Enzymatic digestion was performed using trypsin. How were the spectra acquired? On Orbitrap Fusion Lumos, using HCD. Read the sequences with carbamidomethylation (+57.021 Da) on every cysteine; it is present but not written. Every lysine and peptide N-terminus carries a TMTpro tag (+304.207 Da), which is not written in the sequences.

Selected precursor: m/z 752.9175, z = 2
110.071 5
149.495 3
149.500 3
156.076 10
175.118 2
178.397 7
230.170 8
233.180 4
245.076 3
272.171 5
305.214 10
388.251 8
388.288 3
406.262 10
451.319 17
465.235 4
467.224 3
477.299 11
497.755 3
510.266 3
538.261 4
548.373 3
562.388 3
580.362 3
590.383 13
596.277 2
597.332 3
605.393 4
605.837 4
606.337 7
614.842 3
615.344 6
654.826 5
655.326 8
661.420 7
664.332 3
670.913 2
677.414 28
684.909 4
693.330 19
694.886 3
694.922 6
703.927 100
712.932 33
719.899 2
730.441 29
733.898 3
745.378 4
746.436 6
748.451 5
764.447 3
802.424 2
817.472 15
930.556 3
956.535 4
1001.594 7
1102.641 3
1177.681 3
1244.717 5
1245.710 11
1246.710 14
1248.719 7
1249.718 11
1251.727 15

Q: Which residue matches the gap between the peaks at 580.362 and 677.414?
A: The residue matching the gap of 97.052 is proline (P), residue mass 97.053.

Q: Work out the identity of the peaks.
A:
mz,ion
305.21,intact tag
406.26,b1
451.32,y1
477.30,b2
562.39,a3
580.36,y2
590.38,b3
661.42,b4
677.41,y3
703.93,prec-H3PO4++
730.44,b5-H3PO4
746.44,y4-H3PO4
817.47,y5-H3PO4
930.56,y6-H3PO4
956.54,b7-H3PO4
1001.59,y7-H3PO4

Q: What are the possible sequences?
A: TAIAS[Phospho]PEK
How sure: secure

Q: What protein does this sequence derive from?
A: Nucleolar protein 58 (NOP58, Q9Y2X3), residues 510 to 517.